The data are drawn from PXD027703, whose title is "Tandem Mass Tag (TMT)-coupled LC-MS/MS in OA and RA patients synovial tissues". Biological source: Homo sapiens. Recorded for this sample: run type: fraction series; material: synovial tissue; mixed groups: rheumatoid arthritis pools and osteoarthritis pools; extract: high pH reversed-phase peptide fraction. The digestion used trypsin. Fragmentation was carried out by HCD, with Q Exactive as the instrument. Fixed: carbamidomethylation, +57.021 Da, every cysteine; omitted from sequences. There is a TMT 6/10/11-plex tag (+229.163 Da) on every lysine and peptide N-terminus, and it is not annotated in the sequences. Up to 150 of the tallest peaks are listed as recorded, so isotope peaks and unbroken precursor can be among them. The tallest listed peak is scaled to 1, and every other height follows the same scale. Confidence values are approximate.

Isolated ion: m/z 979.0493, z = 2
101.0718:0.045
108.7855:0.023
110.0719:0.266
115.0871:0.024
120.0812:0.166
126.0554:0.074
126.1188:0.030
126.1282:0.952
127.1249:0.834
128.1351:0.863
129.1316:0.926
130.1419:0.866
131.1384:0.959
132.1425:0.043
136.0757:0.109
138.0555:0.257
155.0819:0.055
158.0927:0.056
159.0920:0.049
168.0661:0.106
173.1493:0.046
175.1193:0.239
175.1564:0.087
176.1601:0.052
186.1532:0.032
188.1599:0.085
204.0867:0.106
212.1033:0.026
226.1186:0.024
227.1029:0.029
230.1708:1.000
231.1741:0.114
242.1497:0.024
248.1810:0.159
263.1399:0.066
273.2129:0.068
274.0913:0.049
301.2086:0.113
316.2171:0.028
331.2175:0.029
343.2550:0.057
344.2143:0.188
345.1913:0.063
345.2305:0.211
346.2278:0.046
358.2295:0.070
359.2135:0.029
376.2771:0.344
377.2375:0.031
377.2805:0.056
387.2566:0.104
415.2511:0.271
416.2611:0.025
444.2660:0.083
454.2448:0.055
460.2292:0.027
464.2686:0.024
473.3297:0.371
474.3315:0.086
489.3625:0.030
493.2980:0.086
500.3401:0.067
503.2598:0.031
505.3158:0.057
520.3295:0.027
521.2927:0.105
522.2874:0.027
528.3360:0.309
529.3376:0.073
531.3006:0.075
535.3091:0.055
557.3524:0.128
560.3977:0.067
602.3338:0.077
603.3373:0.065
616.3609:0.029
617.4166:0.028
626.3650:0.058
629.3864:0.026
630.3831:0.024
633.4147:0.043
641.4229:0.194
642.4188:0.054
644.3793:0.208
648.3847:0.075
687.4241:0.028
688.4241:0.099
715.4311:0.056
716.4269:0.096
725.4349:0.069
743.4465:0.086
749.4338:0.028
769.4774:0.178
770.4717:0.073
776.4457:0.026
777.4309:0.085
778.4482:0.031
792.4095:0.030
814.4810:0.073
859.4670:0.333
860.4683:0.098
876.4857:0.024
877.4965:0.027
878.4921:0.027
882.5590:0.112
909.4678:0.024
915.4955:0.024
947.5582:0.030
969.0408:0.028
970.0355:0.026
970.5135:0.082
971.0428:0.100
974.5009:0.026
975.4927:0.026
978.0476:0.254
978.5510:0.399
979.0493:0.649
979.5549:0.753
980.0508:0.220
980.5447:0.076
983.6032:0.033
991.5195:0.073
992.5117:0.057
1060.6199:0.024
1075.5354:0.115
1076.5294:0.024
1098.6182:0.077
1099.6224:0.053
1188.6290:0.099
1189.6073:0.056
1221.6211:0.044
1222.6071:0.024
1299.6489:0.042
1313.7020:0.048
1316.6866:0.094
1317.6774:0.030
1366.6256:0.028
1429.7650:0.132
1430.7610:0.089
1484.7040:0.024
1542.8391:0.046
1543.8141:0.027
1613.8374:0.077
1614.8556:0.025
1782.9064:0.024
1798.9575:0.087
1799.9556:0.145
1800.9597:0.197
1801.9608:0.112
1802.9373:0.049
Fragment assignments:
- 230.1708: cleaved tag
- 131.1384: tag reporter
- 126.1282: tag reporter
- 129.1316: tag reporter
- 130.1419: tag reporter
- 128.1351: tag reporter
- 127.1249: tag reporter
- 979.5549: prec²⁺ 13C
- 979.0493: prec²⁺
- 859.4670: y8
- 528.3360: b3
- 415.2511: b2
- 175.1193: y1
- 980.0508: prec²⁺ 13C2
- 345.2305: y3
- 644.3793: y6
- 641.4229: b4
- 344.2143: b1
- 769.4774: b5
- 1429.7650: y13
- 1075.5354: y10
- 231.1741: cleaved tag 13C
- 882.5590: b6
- 387.2566: a2
- 1188.6290: y11
- 860.4683: y8 13C
- 1316.6866: y12
- 1430.7610: y13 13C
- 1098.6182: b8
- 980.5447: prec²⁺ 13C3
- 529.3376: b3 13C
- 500.3401: a3
- 626.3650: y6-H2O
- 158.0927: y1-NH3
- 1099.6224: b8 13C
- 1313.7020: b10
- 1542.8391: y14
- 101.0718: imm. Q
- 132.1425: tag reporter 13C
- 1299.6489: y12-NH3
- 983.6032: b7
- 126.1188: tag reporter
- 316.2171: a1
- 974.5009: y9
- 1076.5294: y10 13C
Matches:
1. NALLQLTDSQIADVAR (firm)
Mods: only the fixed ones
Calculated mass: 1956.0843 Da
Precursor mass error: -0.1 ppm
Bonds covered: 11 of 15
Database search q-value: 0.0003
Taxon: Homo sapiens
Stretches of unproven order: S9-Q10, I11-D13, V14-A15